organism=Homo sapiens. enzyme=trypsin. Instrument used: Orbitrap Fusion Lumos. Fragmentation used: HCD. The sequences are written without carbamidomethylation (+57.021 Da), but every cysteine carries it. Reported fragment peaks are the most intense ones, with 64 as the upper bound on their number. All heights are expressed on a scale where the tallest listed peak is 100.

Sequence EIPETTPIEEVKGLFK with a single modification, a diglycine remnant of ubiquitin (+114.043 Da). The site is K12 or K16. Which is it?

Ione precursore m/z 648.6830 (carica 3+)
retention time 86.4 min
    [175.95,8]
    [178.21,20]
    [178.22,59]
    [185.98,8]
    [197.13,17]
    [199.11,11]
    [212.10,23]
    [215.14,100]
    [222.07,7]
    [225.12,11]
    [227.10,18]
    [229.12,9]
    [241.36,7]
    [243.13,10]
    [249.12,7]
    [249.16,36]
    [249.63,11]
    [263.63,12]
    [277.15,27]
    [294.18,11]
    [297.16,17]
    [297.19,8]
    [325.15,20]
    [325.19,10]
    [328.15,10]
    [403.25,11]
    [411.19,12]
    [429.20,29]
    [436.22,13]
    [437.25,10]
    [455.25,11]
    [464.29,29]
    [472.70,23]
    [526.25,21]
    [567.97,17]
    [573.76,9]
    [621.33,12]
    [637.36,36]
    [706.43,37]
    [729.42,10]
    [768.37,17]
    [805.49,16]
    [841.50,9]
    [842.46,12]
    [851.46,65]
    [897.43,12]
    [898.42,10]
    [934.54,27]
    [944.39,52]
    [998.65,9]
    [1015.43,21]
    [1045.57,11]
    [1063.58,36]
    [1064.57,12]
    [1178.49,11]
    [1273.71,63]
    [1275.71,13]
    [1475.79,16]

EIPETTPIEEVK(gg)GLFK, modified at K12. The observation of y2 at 294.18 and y4 at 464.29 is consistent with K12 and inconsistent with K16.

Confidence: secure, 99%
Ions assigned: 294.18 (y2); 464.29 (y4); 706.43 (y5); 805.49 (y6); 403.25 (y6²⁺); 934.54 (y7); 1063.58 (y8); 1273.71 (y10); 637.36 (y10²⁺); 1475.79 (y12); 851.46 (y14²⁺); 567.97 (y14³⁺); 243.13 (b2); 768.37 (b7); 277.15 (y2-NH3); 1045.57 (y8-H2O); 842.46 (y14-H2O²⁺); 225.12 (b2-H2O); 215.14 (a2); 199.11 (internal TP); 227.10 (internal PE); 229.12 (internal EV); 328.15 (internal PET); 429.20 (internal PETT); 526.25 (internal PETTP)